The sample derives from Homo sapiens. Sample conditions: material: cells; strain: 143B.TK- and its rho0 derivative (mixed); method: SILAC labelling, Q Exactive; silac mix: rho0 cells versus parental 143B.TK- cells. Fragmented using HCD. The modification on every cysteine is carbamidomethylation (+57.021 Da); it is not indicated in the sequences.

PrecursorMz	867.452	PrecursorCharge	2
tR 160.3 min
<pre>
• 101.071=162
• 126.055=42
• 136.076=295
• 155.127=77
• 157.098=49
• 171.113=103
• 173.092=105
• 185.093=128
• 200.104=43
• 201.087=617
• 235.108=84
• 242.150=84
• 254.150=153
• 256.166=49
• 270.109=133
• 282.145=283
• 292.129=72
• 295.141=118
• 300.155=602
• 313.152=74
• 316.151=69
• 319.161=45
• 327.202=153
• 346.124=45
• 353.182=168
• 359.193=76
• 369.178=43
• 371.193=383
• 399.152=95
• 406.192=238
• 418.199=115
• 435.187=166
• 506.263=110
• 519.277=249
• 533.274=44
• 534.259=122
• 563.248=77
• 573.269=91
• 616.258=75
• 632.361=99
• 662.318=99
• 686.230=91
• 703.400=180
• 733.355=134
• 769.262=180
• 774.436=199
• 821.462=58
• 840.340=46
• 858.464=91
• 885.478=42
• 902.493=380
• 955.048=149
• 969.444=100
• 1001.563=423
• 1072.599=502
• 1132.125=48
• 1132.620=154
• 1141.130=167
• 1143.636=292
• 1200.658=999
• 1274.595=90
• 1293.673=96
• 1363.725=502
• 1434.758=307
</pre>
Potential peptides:
  EAVAYGAAVQAAILSGDK (90%)
Modified residues: none | Calculated monoisotopic mass: 1732.8996 Da | Backbone bonds with an ion: 14 of 17 | Source protein: Heat shock cognate 71 kDa protein (HSPA8, P11142) | Location: 367-384 | Taxon: Homo sapiens | Observed mass: 1732.889 Da | Residues the ladder does not order: E1-A2, G16-K18
Peak assignments:
101.071  Imm-Q
136.076  Imm-Y
171.113  internal AV
173.092  a2
200.104  internal QA
201.087  b2
235.108  internal AY
242.150  internal AVA
256.166  internal AAI
282.145  b3-H2O
292.129  internal AYG
300.155  b3
319.161  y3
353.182  b4-H2O
371.193  b4
406.192  y4
506.263  a5
519.277  y5
534.259  b5
573.269  b6-H2O
632.361  y6
662.318  b7
703.400  y7
733.355  b8
774.436  y8
902.493  y9
1001.563  y10
1072.599  y11
1143.636  y12
1200.658  y13
1363.725  y14
1434.758  y15